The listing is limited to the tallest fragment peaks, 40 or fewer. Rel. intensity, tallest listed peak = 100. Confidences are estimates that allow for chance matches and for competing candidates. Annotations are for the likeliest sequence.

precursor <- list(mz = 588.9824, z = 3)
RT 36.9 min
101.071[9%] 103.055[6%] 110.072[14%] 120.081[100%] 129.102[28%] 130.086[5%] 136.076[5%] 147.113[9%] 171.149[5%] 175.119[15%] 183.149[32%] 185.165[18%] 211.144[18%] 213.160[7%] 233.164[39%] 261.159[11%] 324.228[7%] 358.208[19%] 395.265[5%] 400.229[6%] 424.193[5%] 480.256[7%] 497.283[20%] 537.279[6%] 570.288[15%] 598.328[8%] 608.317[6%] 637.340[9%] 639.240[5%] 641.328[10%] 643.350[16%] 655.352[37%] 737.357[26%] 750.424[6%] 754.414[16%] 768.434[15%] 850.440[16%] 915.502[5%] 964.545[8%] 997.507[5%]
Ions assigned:
| m/z | ion |
|---|---|
| 175.119 | y1 |
| 400.229 | y3 |
| 497.283 | y4 |
| 598.328 | y5 |
| 655.352 | y6 |
| 768.434 | y7 |
| 915.502 | y8 |
| 424.193 | b4 |
| 537.279 | b5 |
| 608.317 | b6 |
| 737.357 | b7 |
| 850.440 | b8 |
| 997.507 | b9 |
| 480.256 | y4-NH3 |
| 637.340 | y6-H2O |
| 750.424 | y7-H2O |
| 233.164 | internal-IF-CO |
| 261.159 | internal-IF |
| 101.071 | imm Q |
| 110.072 | imm H |
| 120.081 | imm F |
First choice: AHSQIAEIFIGTPPQR
Confidence: confident
Alternative assignments: none
Modified residues: none
Formula: C79H125N23O23
Share of listed intensity explained: 61%
Backbone bonds with an ion: 11 of 15
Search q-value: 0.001
Residues whose order the peaks leave open: A1-Q4, P14-Q15

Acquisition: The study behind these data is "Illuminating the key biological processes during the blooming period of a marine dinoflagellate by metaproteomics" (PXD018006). Derived from Prorocentrum donghaiense. Experimental condition: material: cells (field phytoplankton); setting: coastal sea, dinoflagellate bloom area; extract: tryptic peptides, high-pH reversed-phase fraction. Proteins were proteolysed with trypsin. Instrument and fragmentation method: Q Exactive HF, HCD.